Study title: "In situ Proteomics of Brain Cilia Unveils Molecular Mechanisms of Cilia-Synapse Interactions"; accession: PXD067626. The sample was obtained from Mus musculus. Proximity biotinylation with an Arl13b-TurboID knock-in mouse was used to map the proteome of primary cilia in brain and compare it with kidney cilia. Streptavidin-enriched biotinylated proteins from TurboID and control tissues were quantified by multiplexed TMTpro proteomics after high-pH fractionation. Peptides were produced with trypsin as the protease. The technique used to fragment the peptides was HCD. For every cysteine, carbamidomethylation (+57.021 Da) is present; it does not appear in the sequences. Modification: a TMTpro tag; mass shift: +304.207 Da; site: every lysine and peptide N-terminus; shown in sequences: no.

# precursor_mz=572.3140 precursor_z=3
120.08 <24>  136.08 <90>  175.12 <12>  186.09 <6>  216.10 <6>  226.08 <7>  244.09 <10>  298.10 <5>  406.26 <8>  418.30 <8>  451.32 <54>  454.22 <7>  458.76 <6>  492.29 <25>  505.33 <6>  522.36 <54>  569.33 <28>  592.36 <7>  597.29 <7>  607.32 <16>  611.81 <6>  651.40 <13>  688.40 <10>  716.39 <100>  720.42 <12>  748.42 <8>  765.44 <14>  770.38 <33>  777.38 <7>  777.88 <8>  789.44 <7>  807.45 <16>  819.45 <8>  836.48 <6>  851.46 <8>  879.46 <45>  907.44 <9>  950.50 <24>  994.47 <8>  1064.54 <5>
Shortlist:
* TYFYANEAK [0.99]
Modifications: only the fixed ones; Matched intensity: 73%; Backbone bonds with an ion: 8 of 8; Source protein: Proline dehydrogenase 1, mitochondrial (Prodh, Q9WU79); Protein positions: 198-206; Taxon: Mus musculus; Observed mass: 1713.920 Da
Assigned peaks:
y1 +K: 451.32
y2 +A: 522.36
y3 +E: 651.40
y4 +N: 765.44
y5 +A: 836.48
b1 +T: 406.26
b2 +Y: 569.33
b3 +F: 716.39
b4 +Y: 879.46
b5 +A: 950.50
b6 +N: 1064.54
y2-NH3: 505.33
y4-NH3: 748.42
y5-NH3: 819.45
a3: 688.40
a4: 851.46
internal AN: 186.09
internal NE-CO: 216.10
internal NE-H2O: 226.08
internal NE: 244.09
immonium F: 120.08
immonium Y: 136.08